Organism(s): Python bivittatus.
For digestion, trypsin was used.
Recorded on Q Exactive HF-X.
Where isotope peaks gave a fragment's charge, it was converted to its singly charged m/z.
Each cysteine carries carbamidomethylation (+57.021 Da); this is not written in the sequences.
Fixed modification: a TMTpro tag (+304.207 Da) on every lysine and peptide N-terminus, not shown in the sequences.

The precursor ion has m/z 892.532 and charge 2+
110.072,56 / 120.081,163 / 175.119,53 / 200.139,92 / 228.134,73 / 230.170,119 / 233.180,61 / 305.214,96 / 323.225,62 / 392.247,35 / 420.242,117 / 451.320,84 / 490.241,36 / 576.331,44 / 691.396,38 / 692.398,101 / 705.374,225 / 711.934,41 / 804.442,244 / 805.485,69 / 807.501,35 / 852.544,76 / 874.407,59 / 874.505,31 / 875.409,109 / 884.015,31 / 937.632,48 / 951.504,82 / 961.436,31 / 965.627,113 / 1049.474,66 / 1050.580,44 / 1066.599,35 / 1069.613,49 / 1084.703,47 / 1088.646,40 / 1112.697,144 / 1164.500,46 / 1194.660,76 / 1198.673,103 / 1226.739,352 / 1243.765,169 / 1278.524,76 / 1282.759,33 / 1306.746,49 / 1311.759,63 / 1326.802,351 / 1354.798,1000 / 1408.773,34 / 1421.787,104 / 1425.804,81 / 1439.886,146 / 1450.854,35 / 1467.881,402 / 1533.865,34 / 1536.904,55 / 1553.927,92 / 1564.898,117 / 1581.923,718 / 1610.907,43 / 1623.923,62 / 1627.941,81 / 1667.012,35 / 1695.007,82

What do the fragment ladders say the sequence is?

At charge 2+, a precursor m/z of 892.532 gives a neutral mass of 1783.049 Da.

Reading the b ions from the N-terminus, with a proton (1.007) as the start:
b1 420.242: +419.235 = D with the terminal +304.21
b2 852.544: +432.302 = K(+304.21)
b3 965.627: +113.083 = L/I
b4 1112.697: +147.070 = F
b5 1226.739: +114.042 = N
b6 1354.798: +128.059 = Q
b7 1467.881: +113.083 = L/I
b8 1581.923: +114.042 = N
b9 1695.007: +113.084 = L/I
From the end of the b ladder to the whole peptide (MH+, less water): 71.04 = A

With a calculated mass of 1783.049 Da, DKLFNQINIA is the matched peptide. Caveat: nothing in these steps tells L from I.

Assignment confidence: 0.99
Peak assignments:
| m/z | ion |
|---|---|
| 420.242 | b1 +D |
| 852.544 | b2 +K |
| 965.627 | b3 +L |
| 1112.697 | b4 +F |
| 1226.739 | b5 +N |
| 1354.798 | b6 +Q |
| 1467.881 | b7 +I |
| 1581.923 | b8 +N |
| 1695.007 | b9 +I |
| 1450.854 | b7-NH3 |
| 1564.898 | b8-NH3 |
| 392.247 | a1 |
| 937.632 | a3 |
| 1084.703 | a4 |
| 1326.802 | a6 |
| 1439.886 | a7 |
| 1553.927 | a8 |
| 1667.012 | a9 |
| 884.015 | prec-NH3(2+) |
| 200.139 | internal-IN-CO |
| 228.134 | internal-IN |
| 807.501 | internal-KLFN |
| 120.081 | imm(F) |
| 305.214 | intact tag |